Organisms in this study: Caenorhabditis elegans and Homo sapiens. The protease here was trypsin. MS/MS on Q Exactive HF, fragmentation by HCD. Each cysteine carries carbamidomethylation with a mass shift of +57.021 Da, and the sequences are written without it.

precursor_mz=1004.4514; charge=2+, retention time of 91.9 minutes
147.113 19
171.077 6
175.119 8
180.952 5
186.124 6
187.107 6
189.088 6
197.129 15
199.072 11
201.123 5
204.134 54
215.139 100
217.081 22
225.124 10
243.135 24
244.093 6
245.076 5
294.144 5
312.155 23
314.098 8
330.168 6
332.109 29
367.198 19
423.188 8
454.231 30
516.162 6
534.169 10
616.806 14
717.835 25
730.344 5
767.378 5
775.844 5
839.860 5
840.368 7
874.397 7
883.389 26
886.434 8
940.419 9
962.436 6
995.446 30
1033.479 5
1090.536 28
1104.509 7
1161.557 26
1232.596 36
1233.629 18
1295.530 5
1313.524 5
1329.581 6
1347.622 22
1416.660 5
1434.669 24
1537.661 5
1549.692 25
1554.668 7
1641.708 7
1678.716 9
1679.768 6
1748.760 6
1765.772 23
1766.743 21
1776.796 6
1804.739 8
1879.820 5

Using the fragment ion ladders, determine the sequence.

Precursor m/z = 1004.4514, charge = 2+, neutral mass = 2006.888 Da.

Starting from water plus a proton (19.018), the y series reads from the C-terminus:
y1 147.113: +128.095 = K
y2 204.134: +57.021 = G
y3 367.198: +163.064 = Y
y4 454.231: +87.033 = S
y6 730.344: +276.113 = a gap consistent with E + F
y7 886.434: +156.090 = R
y9 1090.536: +204.102 = a gap consistent with F + G
y10 1161.557: +71.021 = A
y11 1232.596: +71.039 = A
y12 1347.622: +115.026 = D
y13 1434.669: +87.047 = S
y14 1549.692: +115.023 = D
y15 1678.716: +129.024 = E
Mass difference, last y ion to MH+: 329.18 = a gap (residues unknown)

b ladder, starting at 1.007 for a proton, read from the N-terminus:
b2 243.135: +242.128 = a gap consistent with E + L/I, or K + N
b3 330.168: +87.033 = S
b ion 1554.668: +1224.500 = a gap (residues unknown)
b ion 1641.708: +87.040 = S
Remainder from the last b ion to MH+ minus water: 348.18 = a gap (residues unknown)

So far the sequence reads (242.128 Da)SEDSDAA(204.102 Da)R(276.113 Da)SYGK, with masses in place of the unread parts.

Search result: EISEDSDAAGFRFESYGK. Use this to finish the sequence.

242.128 Da is EI, whose residues add up to 242.127.
204.102 Da is GF, whose residues add up to 204.090.
276.113 Da is FE, whose residues add up to 276.111.
The peptide's calculated mass is 2006.886 Da.

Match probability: 99%
Fragment ions: 147.11 = y1, 186.12 = y2-H2O, 187.11 = y2-NH3, 189.09 = int SE-CO, 199.07 = int SE-H2O, 201.12 = int IS, 204.13 = y2, 215.14 = a2, 217.08 = int SE, 225.12 = b2-H2O, 243.14 = b2, 245.08 = int ED, 312.16 = b3-H2O, 314.10 = int SED-H2O, 330.17 = b3, 332.11 = int SED, 367.20 = y3, 454.23 = y4, 616.81 = y11++, 717.84 = y13++, 730.34 = y6, 839.86 = y15++, 840.37 = y15++ 13C, 874.40 = y16-H2O++, 883.39 = y16++, 886.43 = y7, 995.45 = parent-H2O++, 1090.54 = y9, 1161.56 = y10, 1232.60 = y11, 1347.62 = y12, 1416.66 = y13-H2O, 1434.67 = y13, 1537.66 = b14-NH3, 1549.69 = y14, 1554.67 = b14, 1641.71 = b15, 1678.72 = y15, 1748.76 = y16-NH3, 1765.77 = y16, 1804.74 = b16